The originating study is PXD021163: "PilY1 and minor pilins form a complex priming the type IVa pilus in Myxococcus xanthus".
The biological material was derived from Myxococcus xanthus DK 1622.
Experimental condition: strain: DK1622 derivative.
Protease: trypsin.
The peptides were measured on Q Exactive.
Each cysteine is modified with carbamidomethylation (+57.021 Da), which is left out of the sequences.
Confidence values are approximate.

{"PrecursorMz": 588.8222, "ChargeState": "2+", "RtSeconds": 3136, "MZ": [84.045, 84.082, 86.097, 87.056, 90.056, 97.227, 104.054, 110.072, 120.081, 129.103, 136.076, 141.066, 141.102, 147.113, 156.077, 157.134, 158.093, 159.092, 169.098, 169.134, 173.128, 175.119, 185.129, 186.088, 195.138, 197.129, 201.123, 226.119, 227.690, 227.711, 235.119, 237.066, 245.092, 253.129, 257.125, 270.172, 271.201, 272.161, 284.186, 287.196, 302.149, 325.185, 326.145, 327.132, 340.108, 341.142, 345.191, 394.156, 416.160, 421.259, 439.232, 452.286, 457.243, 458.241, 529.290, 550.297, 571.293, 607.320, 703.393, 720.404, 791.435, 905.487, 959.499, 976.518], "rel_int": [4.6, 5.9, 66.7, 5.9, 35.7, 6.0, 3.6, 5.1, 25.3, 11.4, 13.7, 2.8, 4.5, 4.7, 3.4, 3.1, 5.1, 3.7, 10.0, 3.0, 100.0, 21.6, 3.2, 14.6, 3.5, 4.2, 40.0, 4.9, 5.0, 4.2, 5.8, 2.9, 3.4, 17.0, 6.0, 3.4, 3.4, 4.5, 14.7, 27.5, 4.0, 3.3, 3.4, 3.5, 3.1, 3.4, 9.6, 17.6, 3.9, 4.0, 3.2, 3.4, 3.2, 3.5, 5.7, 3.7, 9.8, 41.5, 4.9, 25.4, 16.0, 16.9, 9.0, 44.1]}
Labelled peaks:
m/z 175.119: y1 +R
m/z 421.259: y3 +VF
m/z 550.297: y4 +E
m/z 607.320: y5 +G
m/z 720.404: y6 +L
m/z 791.435: y7 +A
m/z 905.487: y8 +N
m/z 976.518: y9 +A
m/z 201.123: b2 +SI
m/z 272.161: b3 +A
m/z 457.243: b5 +NA
m/z 158.093: y1-NH3
m/z 959.499: y9-NH3
m/z 439.232: b5-H2O
m/z 173.128: a2
m/z 157.134: int(IA-CO)
m/z 185.129: int(IA)
m/z 186.088: int(AN)
m/z 257.125: int(ANA)
m/z 84.045: immonium E-H2O
m/z 86.097: immonium L/I
m/z 87.056: immonium N
m/z 120.081: immonium F
Leading candidate: SIANALGEVFR - firm, 99%
PTMs: none | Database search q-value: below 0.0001 | Protein: Vegetative protein (MXAN_7355, Q1CVW0) | Measured neutral mass: 1175.630 Da | Stretches of unproven order: S1-I2, V9-F10